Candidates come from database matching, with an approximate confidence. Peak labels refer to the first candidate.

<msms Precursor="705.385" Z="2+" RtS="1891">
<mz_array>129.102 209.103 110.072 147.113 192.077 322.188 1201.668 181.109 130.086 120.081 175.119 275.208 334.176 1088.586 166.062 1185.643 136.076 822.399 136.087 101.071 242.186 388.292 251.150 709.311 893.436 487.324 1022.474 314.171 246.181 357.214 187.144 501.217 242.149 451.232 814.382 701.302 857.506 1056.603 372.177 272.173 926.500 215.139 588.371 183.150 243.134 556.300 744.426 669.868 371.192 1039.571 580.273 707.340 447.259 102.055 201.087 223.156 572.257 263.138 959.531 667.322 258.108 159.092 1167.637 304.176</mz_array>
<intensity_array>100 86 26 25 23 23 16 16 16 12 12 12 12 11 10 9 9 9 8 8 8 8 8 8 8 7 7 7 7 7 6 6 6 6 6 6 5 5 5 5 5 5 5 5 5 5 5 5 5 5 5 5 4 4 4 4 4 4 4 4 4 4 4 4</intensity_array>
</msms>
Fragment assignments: y1 = 147.113, y2 = 275.208, y3 = 388.292, y5 = 588.371, y9 = 1088.586, y10 = 1201.668, y11(2+) = 669.868, b2 = 209.103, b3 = 322.188, b4 = 451.232, b5 = 580.273, b6 = 709.311, b7 = 822.399, b8 = 893.436, b9 = 1022.474, y1-18 = 129.102, y1-17 = 130.086, b3-18 = 304.176, a2 = 181.109, int. AE = 201.087, int. LE-28 = 215.139, int. HL-28 = 223.156, int. LK = 242.186, int. LE = 243.134, int. HL = 251.150, int. EIA = 314.171, int. LEE = 372.177, int. LEEE = 501.217, immonium E = 102.055, immonium H = 110.072
Best hit: AHLEEEIAELKK [confident, 99%]
PTMs: none | Calculated monoisotopic mass: 1408.7562 Da | Intensity explained: 66% | Bonds covered: 11 of 11 | Protein: Centrosomal protein of 128 kDa (CEP128, Q6ZU80) | Taxon: Homo sapiens | Order taken from the database: none

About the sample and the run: This sample is of Homo sapiens origin. Proteins were proteolysed with trypsin. Fragmentation = HCD.